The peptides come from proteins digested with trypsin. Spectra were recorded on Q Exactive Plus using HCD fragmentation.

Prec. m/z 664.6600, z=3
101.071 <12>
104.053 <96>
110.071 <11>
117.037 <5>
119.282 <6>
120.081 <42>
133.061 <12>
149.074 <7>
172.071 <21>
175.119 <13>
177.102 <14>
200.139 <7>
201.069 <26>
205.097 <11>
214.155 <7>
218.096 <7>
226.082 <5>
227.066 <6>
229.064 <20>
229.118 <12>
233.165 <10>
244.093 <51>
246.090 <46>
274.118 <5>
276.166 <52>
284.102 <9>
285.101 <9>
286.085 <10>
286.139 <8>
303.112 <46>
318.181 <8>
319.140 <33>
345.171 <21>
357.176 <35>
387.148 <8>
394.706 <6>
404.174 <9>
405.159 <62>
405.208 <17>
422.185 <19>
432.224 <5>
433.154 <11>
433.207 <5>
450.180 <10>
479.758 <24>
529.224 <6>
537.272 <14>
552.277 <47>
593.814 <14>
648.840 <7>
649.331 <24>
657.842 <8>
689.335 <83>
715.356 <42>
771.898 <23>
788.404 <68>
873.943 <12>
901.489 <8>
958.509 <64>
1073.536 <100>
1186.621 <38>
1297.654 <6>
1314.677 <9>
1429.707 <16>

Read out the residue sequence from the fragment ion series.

Precursor record: m/z 664.6600 | charge 3+ | neutral mass 1990.958 Da.

Reading the y ions from the C-terminus, with water plus a proton (19.018) as the start:
y1 175.119: +156.101 = R
y2 276.166: +101.047 = T
y3 405.208: +129.042 = E
y4 552.277: +147.069 = F
y5 689.335: +137.058 = H
y6 788.404: +99.069 = V
y7 901.489: +113.085 = L/I
y8 958.509: +57.020 = G
y9 1073.536: +115.027 = D
y10 1186.621: +113.085 = L/I
y11 1314.677: +128.056 = Q
y12 1429.707: +115.030 = D
Last y ion to whole peptide (MH+): 562.26 = an unread stretch

Starting from a proton (1.007), the b series reads from the N-terminus:
b2 246.090: +245.083 = a gap that could be M + N
b3 303.112: +57.022 = G
b4 450.180: +147.068 = F

Joining the ladders at b 450.180 and y 1429.707: 113.09 = L/I

Sequence with mass gaps: [245.083]GFLDQLDGLVHFETR. L is written for L/I.

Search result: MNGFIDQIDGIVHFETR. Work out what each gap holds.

MN accounts for the 245.083 gap (calc. 245.083).
Whole peptide: calculated 1990.957 Da, measured 1990.958.

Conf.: 0.99
Explained peaks: [(175.119, "y1"), (276.166, "y2"), (405.208, "y3"), (552.277, "y4"), (689.335, "y5"), (345.171, "y5^2+"), (788.404, "y6"), (394.706, "y6^2+"), (901.489, "y7"), (958.509, "y8"), (479.758, "y8^2+"), (1073.536, "y9"), (537.272, "y9^2+"), (1186.621, "y10"), (593.814, "y10^2+"), (1314.677, "y11"), (657.842, "y11^2+"), (1429.707, "y12"), (715.356, "y12^2+"), (771.898, "y13^2+"), (873.943, "y15^2+"), (246.090, "b2"), (303.112, "b3"), (450.180, "b4"), (1297.654, "y11-NH3"), (648.840, "y11-H2O^2+"), (649.331, "y11-NH3^2+"), (229.064, "b2-NH3"), (285.101, "b3-H2O"), (286.085, "b3-NH3"), (433.154, "b4-NH3"), (218.096, "a2"), (422.185, "a4"), (172.071, "internal NG"), (177.102, "internal GF-CO"), (205.097, "internal GF"), (229.118, "internal ID"), (244.093, "internal DQ"), (286.139, "internal IDG"), (318.181, "internal GFI"), (319.140, "internal NGF"), (357.176, "internal IDQ"), (432.224, "internal NGFI"), (433.207, "internal GFID"), (101.071, "imm Q"), (104.053, "imm M"), (110.071, "imm H"), (120.081, "imm F")]